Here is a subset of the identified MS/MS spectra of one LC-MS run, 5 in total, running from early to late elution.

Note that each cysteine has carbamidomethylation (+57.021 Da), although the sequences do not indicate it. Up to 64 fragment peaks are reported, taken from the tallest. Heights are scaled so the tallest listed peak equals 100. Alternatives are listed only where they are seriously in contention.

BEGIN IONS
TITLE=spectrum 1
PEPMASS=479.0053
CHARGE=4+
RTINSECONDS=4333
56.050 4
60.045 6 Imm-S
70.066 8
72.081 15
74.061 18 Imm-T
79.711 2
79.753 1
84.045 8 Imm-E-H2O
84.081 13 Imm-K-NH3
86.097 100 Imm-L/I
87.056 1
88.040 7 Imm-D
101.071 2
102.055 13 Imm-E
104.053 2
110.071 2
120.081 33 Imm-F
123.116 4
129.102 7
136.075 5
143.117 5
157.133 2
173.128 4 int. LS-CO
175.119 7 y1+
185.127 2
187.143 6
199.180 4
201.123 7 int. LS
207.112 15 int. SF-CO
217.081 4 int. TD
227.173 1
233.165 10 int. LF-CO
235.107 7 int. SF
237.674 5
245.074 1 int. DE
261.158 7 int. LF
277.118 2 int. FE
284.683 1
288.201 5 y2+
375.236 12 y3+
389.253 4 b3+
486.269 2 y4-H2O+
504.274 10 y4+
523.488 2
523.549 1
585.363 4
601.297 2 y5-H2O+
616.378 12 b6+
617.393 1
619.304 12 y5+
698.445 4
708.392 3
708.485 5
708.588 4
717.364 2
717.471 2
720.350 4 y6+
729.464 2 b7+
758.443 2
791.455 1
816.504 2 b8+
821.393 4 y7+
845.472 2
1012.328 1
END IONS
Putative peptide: KLFIGGLSFETTDESLR [99%]
Calculated monoisotopic mass: 1911.9942 Da; Mass error: -1.1 ppm; Explained intensity: 74%; Backbone bonds with an ion: 11 of 16; Residues the ladder does not order: K1-F3, I4-G6, F9-E10

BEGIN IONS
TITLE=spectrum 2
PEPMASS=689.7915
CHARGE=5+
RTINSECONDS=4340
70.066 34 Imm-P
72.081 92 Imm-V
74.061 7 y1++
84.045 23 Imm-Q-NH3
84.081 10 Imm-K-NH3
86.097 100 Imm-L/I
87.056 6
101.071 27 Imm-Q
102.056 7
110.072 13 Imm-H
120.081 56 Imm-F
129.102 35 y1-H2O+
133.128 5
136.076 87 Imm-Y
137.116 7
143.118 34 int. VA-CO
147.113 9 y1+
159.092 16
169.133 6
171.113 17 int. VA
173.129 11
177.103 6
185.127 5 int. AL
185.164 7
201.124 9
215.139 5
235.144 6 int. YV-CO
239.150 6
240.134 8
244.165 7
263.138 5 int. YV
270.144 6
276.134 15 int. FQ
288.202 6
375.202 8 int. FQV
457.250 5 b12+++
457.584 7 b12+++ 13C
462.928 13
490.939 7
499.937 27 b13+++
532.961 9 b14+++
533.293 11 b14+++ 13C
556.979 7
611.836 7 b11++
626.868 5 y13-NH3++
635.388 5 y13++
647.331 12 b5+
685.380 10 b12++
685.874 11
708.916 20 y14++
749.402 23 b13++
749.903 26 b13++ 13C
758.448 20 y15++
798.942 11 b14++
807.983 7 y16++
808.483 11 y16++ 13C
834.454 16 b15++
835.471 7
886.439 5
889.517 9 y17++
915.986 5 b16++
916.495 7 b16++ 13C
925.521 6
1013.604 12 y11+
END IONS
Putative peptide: SKFFHPKPVPGFQVAYVVFQKPSGVSAALALK [90%]
Calculated monoisotopic mass: 3443.9122 Da; Mass error: +2.6 ppm; Explained intensity: 83%; Backbone bonds with an ion: 12 of 31; Residues the ladder does not order: S1-H5, P6-G11, Q20-K21, P22-L31

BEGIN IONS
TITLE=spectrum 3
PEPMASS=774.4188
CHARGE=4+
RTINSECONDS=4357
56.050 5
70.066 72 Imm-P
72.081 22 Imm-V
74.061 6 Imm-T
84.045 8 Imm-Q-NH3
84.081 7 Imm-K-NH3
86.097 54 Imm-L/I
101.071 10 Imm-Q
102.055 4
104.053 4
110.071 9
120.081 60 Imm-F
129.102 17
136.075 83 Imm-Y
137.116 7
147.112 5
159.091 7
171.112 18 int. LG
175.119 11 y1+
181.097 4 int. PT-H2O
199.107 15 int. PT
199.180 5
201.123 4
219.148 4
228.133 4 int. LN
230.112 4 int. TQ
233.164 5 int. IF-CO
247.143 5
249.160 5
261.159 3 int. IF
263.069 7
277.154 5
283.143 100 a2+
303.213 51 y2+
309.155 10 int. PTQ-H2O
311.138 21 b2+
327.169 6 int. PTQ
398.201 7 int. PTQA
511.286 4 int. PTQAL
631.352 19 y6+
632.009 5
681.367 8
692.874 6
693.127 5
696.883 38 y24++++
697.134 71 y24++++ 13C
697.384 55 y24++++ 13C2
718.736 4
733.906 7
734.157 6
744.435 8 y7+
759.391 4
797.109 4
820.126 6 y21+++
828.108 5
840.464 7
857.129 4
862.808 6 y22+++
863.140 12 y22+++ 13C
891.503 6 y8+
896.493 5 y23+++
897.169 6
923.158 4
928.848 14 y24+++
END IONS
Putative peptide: YFPTQALNFAFKDKYKQIFLGGVDKR [90%]
Calculated monoisotopic mass: 3093.6440 Da; Mass error: +0.7 ppm; Explained intensity: 83%; Backbone bonds with an ion: 9 of 25; Residues the ladder does not order: Y1-F2, A6-I18, G21-D24

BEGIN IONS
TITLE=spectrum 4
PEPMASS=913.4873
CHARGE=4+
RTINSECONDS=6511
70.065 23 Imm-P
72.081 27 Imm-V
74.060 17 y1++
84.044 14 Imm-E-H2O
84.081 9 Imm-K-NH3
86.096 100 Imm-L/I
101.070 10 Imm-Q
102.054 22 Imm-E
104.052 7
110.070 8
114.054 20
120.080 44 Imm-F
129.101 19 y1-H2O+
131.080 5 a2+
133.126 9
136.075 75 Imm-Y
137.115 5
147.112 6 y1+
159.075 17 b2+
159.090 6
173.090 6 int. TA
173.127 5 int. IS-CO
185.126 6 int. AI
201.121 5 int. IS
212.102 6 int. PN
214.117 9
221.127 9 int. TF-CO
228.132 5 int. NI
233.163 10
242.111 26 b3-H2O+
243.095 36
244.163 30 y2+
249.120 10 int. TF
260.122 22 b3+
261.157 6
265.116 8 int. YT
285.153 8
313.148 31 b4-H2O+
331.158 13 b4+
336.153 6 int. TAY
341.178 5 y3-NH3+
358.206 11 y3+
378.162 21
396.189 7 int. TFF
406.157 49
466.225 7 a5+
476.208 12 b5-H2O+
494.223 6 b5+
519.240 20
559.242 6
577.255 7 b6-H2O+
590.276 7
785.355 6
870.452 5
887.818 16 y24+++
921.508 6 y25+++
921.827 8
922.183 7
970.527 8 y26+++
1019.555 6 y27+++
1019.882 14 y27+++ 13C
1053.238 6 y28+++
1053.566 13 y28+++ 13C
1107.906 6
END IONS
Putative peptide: TGTAYTFFTPNNIKQVSDLISVLREANQAINPK [90%]
Calculated monoisotopic mass: 3649.9104 Da; Mass error: +2.7 ppm; Explained intensity: 73%; Backbone bonds with an ion: 11 of 32; Residues the ladder does not order: T1-G2, P10-I30

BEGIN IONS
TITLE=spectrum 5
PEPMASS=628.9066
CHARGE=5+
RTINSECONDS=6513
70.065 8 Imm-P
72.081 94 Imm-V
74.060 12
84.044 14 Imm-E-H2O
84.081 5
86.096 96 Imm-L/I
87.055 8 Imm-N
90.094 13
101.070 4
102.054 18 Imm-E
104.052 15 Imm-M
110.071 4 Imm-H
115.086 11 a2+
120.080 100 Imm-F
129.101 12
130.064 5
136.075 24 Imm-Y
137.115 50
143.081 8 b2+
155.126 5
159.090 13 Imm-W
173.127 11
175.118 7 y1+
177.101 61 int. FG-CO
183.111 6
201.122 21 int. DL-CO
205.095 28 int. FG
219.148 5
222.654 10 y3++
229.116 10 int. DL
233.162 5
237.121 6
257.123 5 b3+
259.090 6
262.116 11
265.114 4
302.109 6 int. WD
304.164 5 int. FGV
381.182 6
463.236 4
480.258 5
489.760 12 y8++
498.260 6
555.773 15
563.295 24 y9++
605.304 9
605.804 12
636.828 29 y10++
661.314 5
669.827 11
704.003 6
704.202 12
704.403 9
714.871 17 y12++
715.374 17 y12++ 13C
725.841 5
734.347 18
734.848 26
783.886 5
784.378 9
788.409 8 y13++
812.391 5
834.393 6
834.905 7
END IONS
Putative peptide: AANWYEREIWDMFGVFFANHPDLRR [90%]
Calculated monoisotopic mass: 3139.4875 Da; Mass error: +2.9 ppm; Explained intensity: 66%; Backbone bonds with an ion: 9 of 24; Residues the ladder does not order: W4-M12, G14-V15, A18-D22, L23-R24

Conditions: Sampled organism(s): Homo sapiens. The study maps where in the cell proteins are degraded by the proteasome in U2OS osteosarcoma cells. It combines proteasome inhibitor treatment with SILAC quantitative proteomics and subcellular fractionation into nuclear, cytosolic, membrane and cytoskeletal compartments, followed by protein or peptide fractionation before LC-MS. SILAC-labelled U2OS cells treated with proteasome inhibitor or control; subcellular fractionation (cytosol, nucleus, membrane, cytoskeleton, total lysate); protein/peptide fractionation; trypsin digestion; LC-MS/MS on Q Exactive. The sample: strain: U2OS; material: cells; method: SILAC labelling, Q Exactive. Proteins were proteolysed with trypsin. The data were collected using HCD fragmentation.